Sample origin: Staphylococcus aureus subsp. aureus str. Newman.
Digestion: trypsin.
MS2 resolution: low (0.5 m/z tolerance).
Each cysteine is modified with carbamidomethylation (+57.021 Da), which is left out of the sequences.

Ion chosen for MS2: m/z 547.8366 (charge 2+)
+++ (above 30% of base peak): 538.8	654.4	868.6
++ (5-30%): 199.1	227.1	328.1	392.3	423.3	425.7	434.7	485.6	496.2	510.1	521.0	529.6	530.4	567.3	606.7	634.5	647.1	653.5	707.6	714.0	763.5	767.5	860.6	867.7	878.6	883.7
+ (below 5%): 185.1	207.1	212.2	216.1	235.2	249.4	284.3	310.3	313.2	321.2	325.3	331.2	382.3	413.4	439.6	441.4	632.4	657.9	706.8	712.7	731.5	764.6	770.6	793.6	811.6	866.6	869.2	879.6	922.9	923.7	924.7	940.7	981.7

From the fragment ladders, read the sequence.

The precursor ion (m/z 547.8366, charge 2+) has a neutral mass of 1093.659 Da.

y series read C-terminus first; origin at water plus a proton (19.018):
y 212.2: +193.2 = a gap of unknown composition
y 325.3: +113.1 = L/I
y 567.3: +242.0 = possibly E + L/I, or K/Q + N (order not shown)
y 654.4: +87.1 = S
y 767.5: +113.1 = L/I
y 868.6: +101.1 = T
What is left from the last y ion to MH+: 226.1 = possibly E + P, or L/I + L/I (order not shown)

b ions, from the N-terminus, starting at a proton (1.007):
b2 227.1: +226.1 = possibly E + P, or L/I + L/I (order not shown)
b4 441.4: +214.3 = possibly D + V, or L/I + T (order not shown)
b 883.7: +442.3 = a gap of unknown composition
Last b ion to whole peptide (MH+, less water): 193.0 = a gap of unknown composition

So far the sequence reads [226.1 Da]TLS[242.0 Da]L[193.2 Da], with masses in place of the unread parts. L is written for L/I.

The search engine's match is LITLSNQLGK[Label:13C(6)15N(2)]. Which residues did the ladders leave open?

226.1 = LI (calculated 226.168)
242.0 = NQ (calculated 242.102)
193.2 = GK[Label:13C(6)15N(2)] (calculated 193.131)
Calculated mass 1093.659 Da; observed 1093.659 Da.

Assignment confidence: secure, 99%
Labelled peaks: 199.1 (a2); 212.2 (y2); 227.1 (b2); 284.3 (y5++); 310.3 (b3-H2O); 325.3 (y3); 413.4 (a4); 423.3 (b4-H2O); 434.7 (y8++); 441.4 (b4); 538.8 (prec-H2O++); 567.3 (y5); 654.4 (y6); 767.5 (y7); 866.6 (b8-NH3); 868.6 (y8); 883.7 (b8)